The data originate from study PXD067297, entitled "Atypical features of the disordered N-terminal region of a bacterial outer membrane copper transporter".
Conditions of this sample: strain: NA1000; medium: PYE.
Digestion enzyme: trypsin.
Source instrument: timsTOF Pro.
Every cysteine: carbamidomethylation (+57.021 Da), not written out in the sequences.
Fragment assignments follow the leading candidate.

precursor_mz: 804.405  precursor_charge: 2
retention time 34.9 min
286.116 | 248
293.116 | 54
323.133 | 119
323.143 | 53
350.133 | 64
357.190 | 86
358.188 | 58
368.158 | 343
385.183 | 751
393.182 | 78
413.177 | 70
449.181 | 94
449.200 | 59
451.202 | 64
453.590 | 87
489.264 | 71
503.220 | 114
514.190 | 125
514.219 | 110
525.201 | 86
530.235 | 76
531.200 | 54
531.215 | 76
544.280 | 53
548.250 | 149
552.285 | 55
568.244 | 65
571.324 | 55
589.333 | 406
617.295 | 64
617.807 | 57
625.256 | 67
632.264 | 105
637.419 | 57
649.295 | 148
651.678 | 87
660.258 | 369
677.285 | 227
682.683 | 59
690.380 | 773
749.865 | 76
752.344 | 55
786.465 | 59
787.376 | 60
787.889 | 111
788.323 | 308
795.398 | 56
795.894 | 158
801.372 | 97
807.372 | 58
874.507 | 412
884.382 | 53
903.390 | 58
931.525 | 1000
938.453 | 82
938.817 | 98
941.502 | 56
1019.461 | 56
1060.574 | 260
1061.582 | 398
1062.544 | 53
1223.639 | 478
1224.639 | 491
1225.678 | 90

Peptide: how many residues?
15 amino acid residues.

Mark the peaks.
y5+ = 589.333, y6+ = 690.380, y8+ = 874.507, y9+ = 931.525, y10+ = 1060.574, y11+ = 1223.639, b3+ = 286.116, b4+ = 385.183, b5+ = 548.250, b6+ = 677.285, b10+ = 1019.461, y5-H2O+ = 571.324, b4-NH3+ = 368.158, b5-H2O+ = 530.235, b5-NH3+ = 531.215, b6-NH3+ = 660.258, b8-NH3+ = 788.323, a4+ = 357.190, a6+ = 649.295, p-H2O++ = 795.398, p-NH3++ = 795.894, int YE = 293.116, int YEG = 350.133, int VYEG = 449.200, y11+ iso1 = 1224.639

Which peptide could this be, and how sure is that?
GNNVYEGAITPMTLK, firm

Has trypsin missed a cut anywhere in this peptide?
Count: 0.

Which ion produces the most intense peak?
For m/z 931.525, the assignment is y9+: the last 9 residues (GAITPMTLK), charge 1+.